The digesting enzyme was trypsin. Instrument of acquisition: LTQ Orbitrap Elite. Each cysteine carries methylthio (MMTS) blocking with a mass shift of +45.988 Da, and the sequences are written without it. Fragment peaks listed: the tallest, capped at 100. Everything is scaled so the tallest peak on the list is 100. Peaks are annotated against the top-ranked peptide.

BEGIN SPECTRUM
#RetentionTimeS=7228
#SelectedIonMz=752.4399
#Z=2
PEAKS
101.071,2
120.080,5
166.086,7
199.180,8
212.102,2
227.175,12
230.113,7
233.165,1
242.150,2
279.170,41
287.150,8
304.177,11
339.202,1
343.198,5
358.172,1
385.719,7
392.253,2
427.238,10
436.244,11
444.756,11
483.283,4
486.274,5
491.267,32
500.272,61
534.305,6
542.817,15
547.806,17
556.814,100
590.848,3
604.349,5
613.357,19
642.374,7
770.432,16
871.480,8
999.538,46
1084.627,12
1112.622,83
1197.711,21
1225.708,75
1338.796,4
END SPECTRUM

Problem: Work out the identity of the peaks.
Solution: 101.071 -> immonium Q | 120.080 -> immonium F | 166.086 -> y1 | 199.180 -> internal LI-CO | 212.102 -> internal QT-H2O | 227.175 -> internal LI | 230.113 -> internal QT | 242.150 -> internal QL | 279.170 -> y2 | 287.150 -> b2-NH3 | 304.177 -> b2 | 339.202 -> internal PQL | 343.198 -> internal LQT | 358.172 -> internal QTQ | 385.719 -> b6++ | 392.253 -> y3 | 427.238 -> b7-H2O++ | 436.244 -> b7++ | 491.267 -> b8-H2O++ | 500.272 -> b8++ | 547.806 -> b9-H2O++ | 556.814 -> b9++ | 604.349 -> b10-H2O++ | 613.357 -> b10++ | 642.374 -> b5 | 770.432 -> b6 | 871.480 -> b7 | 999.538 -> b8 | 1084.627 -> a9 | 1112.622 -> b9 | 1197.711 -> a10 | 1225.708 -> b10 | 1338.796 -> b11

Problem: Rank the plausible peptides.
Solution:
1. FRPQLQTQLILF (prob. 0.99)

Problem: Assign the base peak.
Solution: The peak at m/z 556.814 belongs to b9++, i.e. the first 9 residues (FRPQLQTQL), charge 2+.

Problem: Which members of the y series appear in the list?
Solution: y1, y2 and y3.

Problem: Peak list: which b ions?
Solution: b2, b5, b6, b7, b8, b9, b10 and b11.

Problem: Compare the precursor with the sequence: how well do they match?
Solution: That is an error of +2.9 ppm, since the calculated m/z is 752.4377.